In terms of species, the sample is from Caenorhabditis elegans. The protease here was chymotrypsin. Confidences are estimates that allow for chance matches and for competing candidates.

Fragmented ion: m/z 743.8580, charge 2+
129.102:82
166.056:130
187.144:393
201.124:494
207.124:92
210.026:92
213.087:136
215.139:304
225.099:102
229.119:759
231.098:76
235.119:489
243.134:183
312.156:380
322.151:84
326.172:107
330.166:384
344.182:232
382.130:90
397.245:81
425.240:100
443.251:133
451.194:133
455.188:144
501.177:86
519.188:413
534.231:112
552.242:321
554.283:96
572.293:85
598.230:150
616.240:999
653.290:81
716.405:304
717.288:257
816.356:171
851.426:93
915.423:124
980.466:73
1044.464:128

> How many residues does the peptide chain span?
Length: 13 residues.

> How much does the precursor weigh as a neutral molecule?
The value is 1485.701 Da, the product of (m/z − 1.00728) and 2.

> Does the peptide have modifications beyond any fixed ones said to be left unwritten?
Yes. To report: oxidation on M13.

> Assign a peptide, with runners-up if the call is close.
* VETLEVVTPHSEM(ox) | 0.99

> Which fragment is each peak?
166.056 is y1; 187.144 is internal TL-CO; 201.124 is a2; 207.124 is internal PH-CO; 215.139 is internal TL; 225.099 is internal HS; 229.119 is b2; 231.098 is y2-CH4SO; 235.119 is internal PH; 243.134 is internal LE; 312.156 is b3-H2O; 322.151 is internal PHS; 326.172 is internal ETL-H2O; 330.166 is b3; 344.182 is internal ETL; 382.130 is y3; 397.245 is internal VVTP; 425.240 is b4-H2O; 443.251 is b4; 451.194 is internal PHSE; 455.188 is y4-CH4SO; 501.177 is y4-H2O; 519.188 is y4; 552.242 is y5-CH4SO; 554.283 is b5-H2O; 572.293 is b5; 598.230 is y5-H2O; 616.240 is y5; 653.290 is y6-CH4SO; 717.288 is y6; 816.356 is y7; 851.426 is y8-CH4SO; 915.423 is y8; 980.466 is y9-CH4SO; 1044.464 is y9

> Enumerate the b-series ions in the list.
b2, b3, b4 and b5.

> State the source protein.
Probable rRNA-processing protein EBP2 homolog (C18A3.3, Q09958), residues 106 to 118.

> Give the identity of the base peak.
At m/z 616.240: y5, corresponding to the last 5 residues (PHSEM), charge 1+.

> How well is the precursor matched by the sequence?
That is an error of -0.4 ppm, since the calculated m/z is 743.8583.